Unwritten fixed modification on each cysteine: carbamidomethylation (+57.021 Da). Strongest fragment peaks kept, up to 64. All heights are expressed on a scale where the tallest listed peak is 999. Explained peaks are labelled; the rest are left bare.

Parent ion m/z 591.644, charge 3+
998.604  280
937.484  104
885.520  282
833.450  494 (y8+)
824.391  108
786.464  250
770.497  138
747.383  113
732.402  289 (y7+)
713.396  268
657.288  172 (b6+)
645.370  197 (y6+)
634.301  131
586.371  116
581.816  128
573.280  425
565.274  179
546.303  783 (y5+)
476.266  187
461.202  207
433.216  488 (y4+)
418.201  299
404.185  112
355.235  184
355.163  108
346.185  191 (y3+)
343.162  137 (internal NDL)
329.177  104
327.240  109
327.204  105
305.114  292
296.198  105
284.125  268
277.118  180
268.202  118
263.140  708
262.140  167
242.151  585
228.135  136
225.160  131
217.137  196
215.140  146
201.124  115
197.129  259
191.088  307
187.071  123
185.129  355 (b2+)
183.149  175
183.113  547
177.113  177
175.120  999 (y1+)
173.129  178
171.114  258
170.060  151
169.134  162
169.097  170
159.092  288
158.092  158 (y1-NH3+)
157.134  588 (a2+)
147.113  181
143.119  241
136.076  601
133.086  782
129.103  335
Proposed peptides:
1. AINENDLAVTSVLSGNR: 99%
PTMs: none
Chemical formula: C73H125N23O28
Explained intensity: 29%
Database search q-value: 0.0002
Order not fixed by the main ion series: A1-I2, N3-D6, L7-V9, G15-N16

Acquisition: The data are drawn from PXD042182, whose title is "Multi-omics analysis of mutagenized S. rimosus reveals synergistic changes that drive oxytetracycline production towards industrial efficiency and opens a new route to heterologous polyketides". The sample is from Streptomyces rimosus subsp. rimosus. The sample: material: cells. Enzymatic digestion was performed using trypsin. Tandem mass spectra were obtained on Q Exactive HF. Charge deconvolution was applied to those fragments whose charge was readable.